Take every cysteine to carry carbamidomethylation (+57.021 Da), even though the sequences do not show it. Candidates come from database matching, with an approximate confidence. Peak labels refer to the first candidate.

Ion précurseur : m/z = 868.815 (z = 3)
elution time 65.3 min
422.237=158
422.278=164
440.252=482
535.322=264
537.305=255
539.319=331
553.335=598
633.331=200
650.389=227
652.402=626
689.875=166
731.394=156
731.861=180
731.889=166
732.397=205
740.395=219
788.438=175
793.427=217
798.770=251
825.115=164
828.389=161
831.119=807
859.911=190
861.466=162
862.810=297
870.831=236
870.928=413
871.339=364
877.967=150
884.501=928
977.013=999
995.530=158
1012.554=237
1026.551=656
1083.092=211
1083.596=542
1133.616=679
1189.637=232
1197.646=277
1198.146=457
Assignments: -
Sequence: no reliable match
Measured neutral mass: 2603.423 Da

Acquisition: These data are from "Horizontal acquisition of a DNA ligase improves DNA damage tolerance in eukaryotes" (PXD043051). Sample from Adineta vaga. Conditions of this sample: material: whole animal soluble protein extract. Protease for the digest: trypsin. The instrument used was timsTOF Pro.